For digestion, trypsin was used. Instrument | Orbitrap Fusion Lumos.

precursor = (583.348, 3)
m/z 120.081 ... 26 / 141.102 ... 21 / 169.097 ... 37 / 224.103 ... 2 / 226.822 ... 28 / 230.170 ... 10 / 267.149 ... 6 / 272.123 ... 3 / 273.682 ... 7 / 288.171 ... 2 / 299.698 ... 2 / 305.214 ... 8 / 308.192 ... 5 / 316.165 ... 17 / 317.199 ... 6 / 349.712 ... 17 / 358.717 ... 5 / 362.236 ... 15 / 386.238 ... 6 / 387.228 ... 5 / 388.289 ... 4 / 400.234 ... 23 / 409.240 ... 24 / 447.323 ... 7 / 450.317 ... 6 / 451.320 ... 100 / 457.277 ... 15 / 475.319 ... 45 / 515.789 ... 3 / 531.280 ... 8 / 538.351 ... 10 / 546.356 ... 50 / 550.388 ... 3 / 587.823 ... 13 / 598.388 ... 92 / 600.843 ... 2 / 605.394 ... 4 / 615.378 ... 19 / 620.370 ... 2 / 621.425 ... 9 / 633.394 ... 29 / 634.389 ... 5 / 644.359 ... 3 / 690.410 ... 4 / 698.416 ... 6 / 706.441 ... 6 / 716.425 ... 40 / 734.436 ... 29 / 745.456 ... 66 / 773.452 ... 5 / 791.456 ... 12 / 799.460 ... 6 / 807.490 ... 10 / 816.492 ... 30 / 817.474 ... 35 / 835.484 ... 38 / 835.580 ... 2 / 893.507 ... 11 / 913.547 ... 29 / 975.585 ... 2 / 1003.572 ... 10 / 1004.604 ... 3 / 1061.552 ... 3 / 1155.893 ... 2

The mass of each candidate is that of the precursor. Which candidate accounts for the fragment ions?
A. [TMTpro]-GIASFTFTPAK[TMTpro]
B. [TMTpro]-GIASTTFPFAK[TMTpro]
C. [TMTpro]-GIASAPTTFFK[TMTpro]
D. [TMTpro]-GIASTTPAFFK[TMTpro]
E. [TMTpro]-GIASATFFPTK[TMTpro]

Which one? D, [TMTpro]-GIASTTPAFFK[TMTpro].

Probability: 99%
Peak annotations: Imm-F = 120.081, int. PA-CO = 141.102, int. PA = 169.097, y2^2 = 299.698, tag ion = 305.214, int. PAF = 316.165, b1 = 362.236, y4-NH3^2 = 400.234, a2 = 447.323, y1 = 451.320, y5^2 = 457.277, b2 = 475.319, b3 = 546.356, y2 = 598.388, a4 = 605.394, b4-H2O = 615.378, b4 = 633.394, a5 = 706.441, b5-H2O = 716.425, b5 = 734.436, y3 = 745.456, y4-NH3 = 799.460, a6 = 807.490, y4 = 816.492, b6-H2O = 817.474, b6 = 835.484, y5 = 913.547, b8 = 1003.572